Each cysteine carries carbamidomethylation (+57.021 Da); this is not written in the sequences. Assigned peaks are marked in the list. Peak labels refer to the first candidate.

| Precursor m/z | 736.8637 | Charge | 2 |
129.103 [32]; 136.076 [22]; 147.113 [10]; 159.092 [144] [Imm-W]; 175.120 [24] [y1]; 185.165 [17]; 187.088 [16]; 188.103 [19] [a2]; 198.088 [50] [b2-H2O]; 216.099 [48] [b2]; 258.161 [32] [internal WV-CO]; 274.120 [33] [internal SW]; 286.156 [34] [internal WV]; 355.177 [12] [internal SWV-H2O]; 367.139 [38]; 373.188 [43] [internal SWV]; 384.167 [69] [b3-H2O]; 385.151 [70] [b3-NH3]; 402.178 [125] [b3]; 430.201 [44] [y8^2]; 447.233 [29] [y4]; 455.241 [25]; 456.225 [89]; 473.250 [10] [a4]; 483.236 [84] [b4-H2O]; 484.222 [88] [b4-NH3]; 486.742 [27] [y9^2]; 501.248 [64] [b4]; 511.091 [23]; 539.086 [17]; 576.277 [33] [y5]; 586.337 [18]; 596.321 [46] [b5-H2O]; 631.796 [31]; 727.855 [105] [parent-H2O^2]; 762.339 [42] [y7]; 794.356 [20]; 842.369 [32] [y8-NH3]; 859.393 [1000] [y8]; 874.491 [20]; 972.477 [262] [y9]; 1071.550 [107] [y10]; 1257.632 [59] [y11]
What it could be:
- QSWVLPGEEANSR (prob. 0.99)
Modified residues: none
Elemental formula: C63H97N19O22
Mass error: +4.9 ppm
Share of listed intensity explained: 88%
Cleavages seen: 8 of 12
From protein: G-protein coupled receptor-associated sorting protein 2 (GPRASP2, Q96D09)
Residues: 337-349
Taxon: Homo sapiens
Residues the ladder does not order: Q1-S2, G7-E8, A10-S12

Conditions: The sample analysed here came from Homo sapiens. Proteolysis: trypsin. Fragmentation used: HCD.